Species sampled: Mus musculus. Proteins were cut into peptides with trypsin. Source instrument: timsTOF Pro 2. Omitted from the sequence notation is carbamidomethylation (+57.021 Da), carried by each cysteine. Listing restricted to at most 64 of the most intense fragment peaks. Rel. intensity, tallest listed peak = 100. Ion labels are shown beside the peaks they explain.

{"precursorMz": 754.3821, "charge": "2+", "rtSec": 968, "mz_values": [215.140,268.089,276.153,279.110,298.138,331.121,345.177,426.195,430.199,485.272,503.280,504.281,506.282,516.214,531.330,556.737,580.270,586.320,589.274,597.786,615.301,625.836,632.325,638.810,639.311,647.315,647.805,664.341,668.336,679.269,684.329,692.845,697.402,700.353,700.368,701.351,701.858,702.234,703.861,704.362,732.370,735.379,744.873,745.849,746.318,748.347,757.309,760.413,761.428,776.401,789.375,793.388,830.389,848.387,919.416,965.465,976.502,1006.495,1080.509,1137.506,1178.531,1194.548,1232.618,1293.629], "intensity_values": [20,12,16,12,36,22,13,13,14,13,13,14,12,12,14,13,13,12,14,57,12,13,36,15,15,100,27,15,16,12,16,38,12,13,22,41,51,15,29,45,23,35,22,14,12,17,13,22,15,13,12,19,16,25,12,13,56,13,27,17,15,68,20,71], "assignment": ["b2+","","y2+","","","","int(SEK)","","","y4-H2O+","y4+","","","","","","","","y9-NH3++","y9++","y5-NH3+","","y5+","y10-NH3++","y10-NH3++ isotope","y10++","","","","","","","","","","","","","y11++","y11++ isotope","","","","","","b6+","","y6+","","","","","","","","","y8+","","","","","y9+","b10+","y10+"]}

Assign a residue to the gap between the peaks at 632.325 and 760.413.
The distance between the peaks is 128.088, which fits the residue mass of lysine (K), 128.095.

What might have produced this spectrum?
TLVW(+31.99)SEKEQVEK (fairly confident, 90%)

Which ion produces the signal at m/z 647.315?
That peak, m/z 647.315, is y10++: the last 10 residues (VWSEKEQVEK), charge 2+.

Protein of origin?
Leukotriene A-4 hydrolase (Lta4h, P24527), residues 219 to 230.

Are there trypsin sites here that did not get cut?
After K7; 1 in total.